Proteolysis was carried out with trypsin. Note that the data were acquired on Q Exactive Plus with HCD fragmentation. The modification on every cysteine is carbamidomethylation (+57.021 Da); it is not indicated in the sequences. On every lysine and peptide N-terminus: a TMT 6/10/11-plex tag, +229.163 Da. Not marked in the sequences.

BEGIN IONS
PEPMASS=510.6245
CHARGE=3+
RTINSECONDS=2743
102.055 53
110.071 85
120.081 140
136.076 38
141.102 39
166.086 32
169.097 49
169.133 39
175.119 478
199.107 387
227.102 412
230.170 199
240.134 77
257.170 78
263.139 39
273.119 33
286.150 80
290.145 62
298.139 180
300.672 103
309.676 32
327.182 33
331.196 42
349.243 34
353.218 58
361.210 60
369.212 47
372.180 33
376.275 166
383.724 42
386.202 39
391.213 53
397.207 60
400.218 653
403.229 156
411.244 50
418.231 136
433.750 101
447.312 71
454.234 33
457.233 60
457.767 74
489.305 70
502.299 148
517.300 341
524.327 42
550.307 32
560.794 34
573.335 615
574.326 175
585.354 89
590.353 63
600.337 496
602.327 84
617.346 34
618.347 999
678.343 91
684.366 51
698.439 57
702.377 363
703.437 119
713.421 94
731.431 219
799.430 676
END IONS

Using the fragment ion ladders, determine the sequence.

The precursor has m/z 510.6245 and charge 3+, which gives a neutral mass of 1528.852 Da.

The y ladder begins at 19.018 (water plus a proton) and is read from the C-terminus:
y1 175.119: +156.101 = R
y2 290.145: +115.026 = D
y3 403.229: +113.084 = L/I
y4 502.299: +99.070 = V
y5 573.335: +71.036 = A
y6 702.377: +129.042 = E
y7 799.430: +97.053 = P
From the final y ion to the whole peptide (MH+): 730.43 = a gap that this step does not resolve

b series | from N-terminus | start H+ (1.007):
b1 361.210: +360.203 = M with the terminal +229.16
b2 418.231: +57.021 = G
b3 517.300: +99.069 = V
b4 618.347: +101.047 = T
b5 731.431: +113.084 = L/I

For the matched peptide, MGVTIPEAVLDR, the calculated mass is 1528.849 Da. These steps cannot tell L from I.

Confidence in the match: 0.99
Fragment assignments:
618.347 b_4
799.430 y_7
400.218 y_7 2+
573.335 y_5
600.337 b_4-H2O
175.119 y_1
227.102 int. PE
199.107 int. PE-CO
702.377 y_6
517.300 b_3
731.431 b_5
230.170 intact tag
298.139 int. PEA
403.229 y_3
502.299 y_4
418.231 b_2
703.437 a_5
713.421 b_5-H2O
489.305 a_3
590.353 a_4
290.145 y_2
397.207 int. PEAV
361.210 b_1
102.055 imm E
391.213 y_7-H2O 2+
684.366 y_6-H2O
386.202 y_3-NH3
273.119 y_2-NH3